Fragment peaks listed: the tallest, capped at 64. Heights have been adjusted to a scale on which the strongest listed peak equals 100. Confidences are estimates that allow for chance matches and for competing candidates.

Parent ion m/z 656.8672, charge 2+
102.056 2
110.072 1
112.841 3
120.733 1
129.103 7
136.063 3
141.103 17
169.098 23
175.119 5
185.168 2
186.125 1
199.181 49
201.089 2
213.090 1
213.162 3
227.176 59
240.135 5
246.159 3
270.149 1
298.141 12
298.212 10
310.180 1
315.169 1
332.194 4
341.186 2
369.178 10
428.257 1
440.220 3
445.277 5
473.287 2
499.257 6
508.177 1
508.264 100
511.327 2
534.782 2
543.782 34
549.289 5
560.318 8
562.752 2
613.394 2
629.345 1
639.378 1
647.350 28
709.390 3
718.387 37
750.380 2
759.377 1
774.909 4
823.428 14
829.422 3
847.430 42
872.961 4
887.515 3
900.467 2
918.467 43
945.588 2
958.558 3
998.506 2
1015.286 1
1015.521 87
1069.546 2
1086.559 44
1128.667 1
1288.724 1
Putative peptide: LIAPAEASSNLAR
Est. probability: 0.99
Modified residues: none | Chemical formula: C56H97N17O19 | Cleavages seen: 10 of 12 | Specificity: one end was not made by the enzyme | Order taken from the database: N10-L11
Fragment ions: 102.06 (immonium E); 141.10 (int AP-CO); 169.10 (int AP); 175.12 (y1); 199.18 (a2); 201.09 (int AE); 227.18 (b2); 240.14 (int APA); 246.16 (y2); 298.14 (int PAE); 298.21 (b3); 315.17 (int SNL); 369.18 (int APAE); 473.29 (y4); 499.26 (y10-H2O²⁺); 508.26 (y10²⁺); 534.78 (y11-H2O²⁺); 543.78 (y11²⁺); 560.32 (y5); 629.35 (y6-H2O); 647.35 (y6); 718.39 (y7); 829.42 (y8-H2O); 847.43 (y8); 918.47 (y9); 1015.52 (y10); 1086.56 (y11)

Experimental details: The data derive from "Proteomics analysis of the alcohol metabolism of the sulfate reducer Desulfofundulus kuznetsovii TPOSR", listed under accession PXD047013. The sample was sourced from Desulfofundulus sp. TPOSR. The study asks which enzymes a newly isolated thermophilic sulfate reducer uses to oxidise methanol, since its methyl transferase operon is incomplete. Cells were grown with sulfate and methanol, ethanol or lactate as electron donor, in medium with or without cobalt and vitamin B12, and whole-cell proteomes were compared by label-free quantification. Experimental condition: strain: TPOSR (DSM 110707); genome: GCF_011393055.1; material: cells; treatment: lactate (20 mM) as electron donor; time: mid-exponential phase. The sample was digested using trypsin. Measured on Orbitrap Exploris 480 (HCD).